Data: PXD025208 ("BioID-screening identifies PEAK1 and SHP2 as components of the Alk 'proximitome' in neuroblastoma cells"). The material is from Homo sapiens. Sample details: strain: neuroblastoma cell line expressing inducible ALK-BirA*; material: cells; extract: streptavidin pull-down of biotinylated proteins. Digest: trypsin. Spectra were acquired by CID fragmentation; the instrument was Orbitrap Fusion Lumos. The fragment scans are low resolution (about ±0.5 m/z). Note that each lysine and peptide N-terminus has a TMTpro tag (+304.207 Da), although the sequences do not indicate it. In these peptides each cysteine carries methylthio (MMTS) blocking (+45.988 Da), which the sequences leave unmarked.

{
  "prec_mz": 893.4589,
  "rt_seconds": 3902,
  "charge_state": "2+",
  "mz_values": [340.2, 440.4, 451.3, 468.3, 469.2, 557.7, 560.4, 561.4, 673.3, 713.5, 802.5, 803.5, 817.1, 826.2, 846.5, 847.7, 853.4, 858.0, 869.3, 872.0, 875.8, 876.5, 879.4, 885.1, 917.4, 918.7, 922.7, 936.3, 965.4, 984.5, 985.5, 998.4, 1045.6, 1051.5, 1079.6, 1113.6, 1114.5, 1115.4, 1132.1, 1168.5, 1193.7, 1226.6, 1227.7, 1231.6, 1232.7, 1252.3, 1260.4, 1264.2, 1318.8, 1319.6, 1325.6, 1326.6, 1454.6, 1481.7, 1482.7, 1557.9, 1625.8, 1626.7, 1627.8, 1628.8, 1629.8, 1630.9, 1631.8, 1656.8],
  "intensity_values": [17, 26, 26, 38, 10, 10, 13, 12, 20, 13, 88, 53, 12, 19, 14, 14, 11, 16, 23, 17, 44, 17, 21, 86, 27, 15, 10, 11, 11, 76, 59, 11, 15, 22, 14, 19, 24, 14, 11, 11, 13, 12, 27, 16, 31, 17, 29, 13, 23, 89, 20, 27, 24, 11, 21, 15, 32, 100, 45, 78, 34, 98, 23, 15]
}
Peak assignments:
560.4,y5
673.3,y6 +I
802.5,y7 +E
917.4,y8 +D
1045.6,y9 +Q
1231.6,y10 +W
1318.8,y11 +S
468.3,b1 +Y
984.5,b5
1113.6,b6 +E
1226.6,b7 +I
1325.6,b8 +V
440.4,a1
713.5,a3
469.2,b1 13C
803.5,y7 13C
985.5,b5 13C
Top hit: YSWQDEIVQGTR 99%
PTMs: only the fixed ones; Calculated monoisotopic mass: 1784.9018 Da; Share of listed intensity explained: 30%; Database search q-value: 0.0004